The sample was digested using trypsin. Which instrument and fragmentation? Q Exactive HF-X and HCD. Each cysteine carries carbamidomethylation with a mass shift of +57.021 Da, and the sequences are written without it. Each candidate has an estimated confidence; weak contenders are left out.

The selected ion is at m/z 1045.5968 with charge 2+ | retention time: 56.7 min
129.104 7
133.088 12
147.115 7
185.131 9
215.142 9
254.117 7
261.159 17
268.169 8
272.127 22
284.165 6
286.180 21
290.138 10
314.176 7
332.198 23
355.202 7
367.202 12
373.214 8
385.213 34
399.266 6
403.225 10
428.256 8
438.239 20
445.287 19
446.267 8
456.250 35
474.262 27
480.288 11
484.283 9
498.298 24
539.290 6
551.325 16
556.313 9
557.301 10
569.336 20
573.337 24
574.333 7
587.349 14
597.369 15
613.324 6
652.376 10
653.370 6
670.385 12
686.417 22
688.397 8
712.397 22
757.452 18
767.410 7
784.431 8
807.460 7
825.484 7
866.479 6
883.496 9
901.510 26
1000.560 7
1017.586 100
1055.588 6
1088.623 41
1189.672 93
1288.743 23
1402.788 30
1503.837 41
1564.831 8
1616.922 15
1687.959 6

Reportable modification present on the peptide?
No, none.

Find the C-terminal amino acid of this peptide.
Lysine (K)

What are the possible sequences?
1) TSTLALTNVTAPYALQIANK (99%)

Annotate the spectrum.
y1 at 147.12 | y2 at 261.16 | y3 at 332.20 | y4 at 445.29 | y9 at 1017.59 | y10 at 1088.62 | y11 at 1189.67 | y12 at 1288.74 | y13 at 1402.79 | y14 at 1503.84 | y15 at 1616.92 | y16 at 1687.96 | b3 at 290.14 | b4 at 403.23 | b5 at 474.26 | b6 at 587.35 | b7 at 688.40 | b9 at 901.51 | y1-H2O at 129.10 | y4-NH3 at 428.26 | y5-NH3 at 556.31 | y9-NH3 at 1000.56 | b3-H2O at 272.13 | b4-H2O at 385.21 | b5-H2O at 456.25 | b6-H2O at 569.34 | b7-H2O at 670.39 | b8-H2O at 784.43 | b9-H2O at 883.50 | b11-H2O at 1055.59 | a5 at 446.27 | LA internal at 185.13 | TL internal at 215.14 | TLA-H2O internal at 268.17 | TLA internal at 286.18 | STLA internal at 373.21 | TLAL internal at 399.27

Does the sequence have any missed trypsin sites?
Missed cleavages: none.

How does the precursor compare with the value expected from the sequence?
The mass error is +17.8 ppm, as the calculated m/z is 1045.5782.